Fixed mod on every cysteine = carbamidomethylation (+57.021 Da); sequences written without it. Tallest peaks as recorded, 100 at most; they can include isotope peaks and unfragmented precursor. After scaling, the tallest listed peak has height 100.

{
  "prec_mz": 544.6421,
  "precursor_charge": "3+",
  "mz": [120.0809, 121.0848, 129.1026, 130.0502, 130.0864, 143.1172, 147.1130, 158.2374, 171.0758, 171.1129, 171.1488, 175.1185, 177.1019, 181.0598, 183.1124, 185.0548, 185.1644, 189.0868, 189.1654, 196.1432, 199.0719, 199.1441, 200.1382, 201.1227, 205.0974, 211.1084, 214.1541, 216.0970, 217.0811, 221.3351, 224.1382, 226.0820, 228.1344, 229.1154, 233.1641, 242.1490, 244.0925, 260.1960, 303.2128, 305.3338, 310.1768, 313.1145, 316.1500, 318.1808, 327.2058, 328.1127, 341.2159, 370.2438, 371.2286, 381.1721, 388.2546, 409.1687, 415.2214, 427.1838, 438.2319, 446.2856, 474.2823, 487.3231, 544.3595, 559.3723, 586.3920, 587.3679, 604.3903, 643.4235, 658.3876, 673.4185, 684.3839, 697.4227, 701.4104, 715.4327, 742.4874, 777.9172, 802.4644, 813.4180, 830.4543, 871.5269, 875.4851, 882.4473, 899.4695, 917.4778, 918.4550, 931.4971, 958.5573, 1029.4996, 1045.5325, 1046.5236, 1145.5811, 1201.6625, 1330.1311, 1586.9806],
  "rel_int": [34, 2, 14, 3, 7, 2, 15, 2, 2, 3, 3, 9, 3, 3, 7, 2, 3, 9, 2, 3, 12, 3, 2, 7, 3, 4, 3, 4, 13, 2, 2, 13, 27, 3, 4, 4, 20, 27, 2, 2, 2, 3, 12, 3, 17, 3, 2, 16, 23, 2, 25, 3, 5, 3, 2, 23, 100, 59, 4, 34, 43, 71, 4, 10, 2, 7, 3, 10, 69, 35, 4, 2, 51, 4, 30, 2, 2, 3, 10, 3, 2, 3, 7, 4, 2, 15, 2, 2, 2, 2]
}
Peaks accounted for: 147.11 = y1, 260.20 = y2, 388.25 = y3, 487.32 = y4, 586.39 = y5, 715.43 = y6, 802.46 = y7, 931.50 = y8, 1045.53 = y9, 474.28 = b4, 587.37 = b5, 701.41 = b6, 830.45 = b7, 917.48 = b8, 1046.52 = b9, 1145.58 = b10, 129.10 = y1-H2O, 130.09 = y1-NH3, 370.24 = y3-H2O, 371.23 = y3-NH3, 697.42 = y6-H2O, 684.38 = b6-NH3, 813.42 = b7-NH3, 899.47 = b8-H2O, 1029.50 = b9-NH3, 446.29 = a4, 559.37 = a5, 143.12 = internal LG-CO, 171.11 = internal LG, 171.15 = internal VV-CO, 177.10 = internal GF-CO, 189.09 = internal ES-CO, 199.07 = internal ES-H2O, 199.14 = internal VV, 200.14 = internal LN-CO, 201.12 = internal EV-CO, 205.10 = internal GF, 211.11 = internal EV-H2O, 214.15 = internal QL-CO, 216.10 = internal NE-CO, 217.08 = internal ES, 226.08 = internal NE-H2O, 228.13 = internal LN, 229.12 = internal EV, 242.15 = internal QL, 244.09 = internal NE, 316.15 = internal SEV, 318.18 = internal LGF, 341.22 = internal VQL, 120.08 = F immonium, 121.08 = F immonium M+1
Proposed peptides:
1. RLGFLNESEVVQLK (confidence 0.99)
Theoretical neutral mass: 1630.9043 Da; Precursor error: +0.1 ppm; Share of listed intensity explained: 86%; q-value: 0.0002; Measured neutral mass: 1630.904 Da

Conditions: The sample was prepared from Verticillium dahliae JR2. The sample: strain: JR2; material: mycelium; medium: simulated xylem medium; time: 2 days; extract: GFP pull-down eluate. Proteolysis was carried out with trypsin. Instrument for these spectra: Q Exactive HF. These are deconvoluted peaks, so an ion of higher charge, the precursor included, can appear at its 1+ m/z.